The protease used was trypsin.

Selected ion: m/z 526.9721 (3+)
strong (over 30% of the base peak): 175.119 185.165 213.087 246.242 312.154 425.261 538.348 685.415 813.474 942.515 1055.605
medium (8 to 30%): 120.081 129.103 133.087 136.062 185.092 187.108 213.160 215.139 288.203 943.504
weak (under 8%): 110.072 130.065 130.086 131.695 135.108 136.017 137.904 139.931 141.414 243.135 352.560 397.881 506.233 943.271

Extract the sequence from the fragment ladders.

A neutral mass of 1577.894 Da follows from the precursor at m/z 526.9721 with charge 3+.

y series from the C-terminal end, starting value H2O + H+ (19.018):
y1 175.119: +156.101 = R
y2 288.203: +113.084 = L/I
y3 425.261: +137.058 = H
y4 538.348: +113.087 = L/I
y5 685.415: +147.067 = F
y6 813.474: +128.059 = Q
y7 942.515: +129.041 = E
y8 1055.605: +113.090 = L/I
Last y -> MH+ (whole peptide): 523.30 = an unresolved gap

Together the steps give [523.30 Da]LEQFLHLR, with each open stretch written as its mass. I and L are not distinguished.

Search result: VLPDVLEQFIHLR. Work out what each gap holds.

523.30 Da is VLPDV, whose residues add up to 523.301.
The whole peptide comes to 1577.893 Da, against 1577.894 measured.

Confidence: near certain, 99%
Matched peaks: int. PD 213.087; a2 185.165; y3 425.261; y6 813.474; y4 538.348; y8 1055.605; y5 685.415; int. PDV 312.154; y1 175.119; y7 942.515; b2 213.160; F immonium 120.081; y2 288.203; int. LE-CO 215.139; int. PD-CO 185.092; int. LE 243.135; H immonium 110.072